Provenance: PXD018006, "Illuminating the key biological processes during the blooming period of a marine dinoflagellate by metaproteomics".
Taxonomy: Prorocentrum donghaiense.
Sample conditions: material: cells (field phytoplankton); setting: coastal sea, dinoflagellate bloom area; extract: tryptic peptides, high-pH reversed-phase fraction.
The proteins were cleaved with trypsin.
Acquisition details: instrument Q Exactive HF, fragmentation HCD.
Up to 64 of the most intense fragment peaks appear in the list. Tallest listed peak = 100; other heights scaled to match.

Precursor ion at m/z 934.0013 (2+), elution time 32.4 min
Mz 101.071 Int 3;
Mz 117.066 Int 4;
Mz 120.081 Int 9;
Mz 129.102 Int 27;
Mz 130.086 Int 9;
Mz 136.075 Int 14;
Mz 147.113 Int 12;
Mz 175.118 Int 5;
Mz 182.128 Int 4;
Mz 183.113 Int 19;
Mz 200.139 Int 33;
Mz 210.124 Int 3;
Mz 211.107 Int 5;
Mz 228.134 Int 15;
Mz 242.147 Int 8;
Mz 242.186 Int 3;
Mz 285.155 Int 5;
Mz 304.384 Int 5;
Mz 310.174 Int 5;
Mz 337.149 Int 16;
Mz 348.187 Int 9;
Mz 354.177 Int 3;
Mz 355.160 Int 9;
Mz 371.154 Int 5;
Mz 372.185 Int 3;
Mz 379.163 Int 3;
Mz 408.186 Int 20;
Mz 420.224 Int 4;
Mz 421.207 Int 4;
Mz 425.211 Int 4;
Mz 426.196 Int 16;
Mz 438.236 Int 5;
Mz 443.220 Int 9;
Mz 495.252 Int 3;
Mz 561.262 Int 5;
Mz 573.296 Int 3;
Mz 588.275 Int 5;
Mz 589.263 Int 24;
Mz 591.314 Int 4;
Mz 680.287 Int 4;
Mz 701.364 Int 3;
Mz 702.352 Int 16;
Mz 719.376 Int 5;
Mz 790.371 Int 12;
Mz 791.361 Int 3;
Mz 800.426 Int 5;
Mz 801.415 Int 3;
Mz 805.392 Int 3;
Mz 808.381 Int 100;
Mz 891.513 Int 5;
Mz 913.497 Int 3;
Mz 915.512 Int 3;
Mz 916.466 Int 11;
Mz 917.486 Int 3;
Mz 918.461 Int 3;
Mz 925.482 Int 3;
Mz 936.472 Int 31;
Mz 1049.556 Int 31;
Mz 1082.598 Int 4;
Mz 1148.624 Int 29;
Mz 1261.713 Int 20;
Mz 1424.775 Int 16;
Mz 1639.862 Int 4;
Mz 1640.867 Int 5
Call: QVGSAYLVLKPGTDQYK
How sure: 99%
Competing matches: n/a
PTMs: none
Elemental formula: C85H135N21O26
Theoretical neutral mass: 1865.9887 Da
Error: -0.4 ppm
Share of listed intensity explained: 77%
Precursor neutral mass: 1865.988 Da
Assigned peaks:
Mz 101.071 Int 3 [a1];
Mz 117.066 Int 4 [unknown];
Mz 120.081 Int 9 [unknown];
Mz 129.102 Int 27 [y1-18];
Mz 130.086 Int 9 [y1-17];
Mz 136.075 Int 14 [immonium Y];
Mz 147.113 Int 12 [y1];
Mz 175.118 Int 5 [unknown];
Mz 182.128 Int 4 [unknown];
Mz 183.113 Int 19 [unknown];
Mz 200.139 Int 33 [a2];
Mz 210.124 Int 3 [b2-18];
Mz 211.107 Int 5 [b2-17];
Mz 228.134 Int 15 [b2];
Mz 242.147 Int 8 [unknown];
Mz 242.186 Int 3 [int. LK];
Mz 285.155 Int 5 [b3];
Mz 304.384 Int 5 [unknown];
Mz 310.174 Int 5 [y2];
Mz 337.149 Int 16 [unknown];
Mz 348.187 Int 9 [unknown];
Mz 354.177 Int 3 [b4-18];
Mz 355.160 Int 9 [b4-17];
Mz 371.154 Int 5 [int. PGTD];
Mz 372.185 Int 3 [b4];
Mz 379.163 Int 3 [unknown];
Mz 408.186 Int 20 [unknown];
Mz 420.224 Int 4 [y3-18];
Mz 421.207 Int 4 [y3-17];
Mz 425.211 Int 4 [b5-18];
Mz 426.196 Int 16 [b5-17];
Mz 438.236 Int 5 [y3];
Mz 443.220 Int 9 [b5];
Mz 495.252 Int 3 [unknown];
Mz 561.262 Int 5 [unknown];
Mz 573.296 Int 3 [unknown];
Mz 588.275 Int 5 [b6-18];
Mz 589.263 Int 24 [b6-17];
Mz 591.314 Int 4 [unknown];
Mz 680.287 Int 4 [unknown];
Mz 701.364 Int 3 [b7-18];
Mz 702.352 Int 16 [b7-17];
Mz 719.376 Int 5 [b7];
Mz 790.371 Int 12 [y7-18];
Mz 791.361 Int 3 [y7-17];
Mz 800.426 Int 5 [b8-18];
Mz 801.415 Int 3 [b8-17];
Mz 805.392 Int 3 [unknown];
Mz 808.381 Int 100 [y7];
Mz 891.513 Int 5 [unknown];
Mz 913.497 Int 3 [b9-18];
Mz 915.512 Int 3 [unknown];
Mz 916.466 Int 11 [unknown];
Mz 917.486 Int 3 [unknown];
Mz 918.461 Int 3 [y8-18];
Mz 925.482 Int 3 [prec-17^2];
Mz 936.472 Int 31 [y8];
Mz 1049.556 Int 31 [y9];
Mz 1082.598 Int 4 [unknown];
Mz 1148.624 Int 29 [y10];
Mz 1261.713 Int 20 [y11];
Mz 1424.775 Int 16 [y12];
Mz 1639.862 Int 4 [y15];
Mz 1640.867 Int 5 [y15 M+1]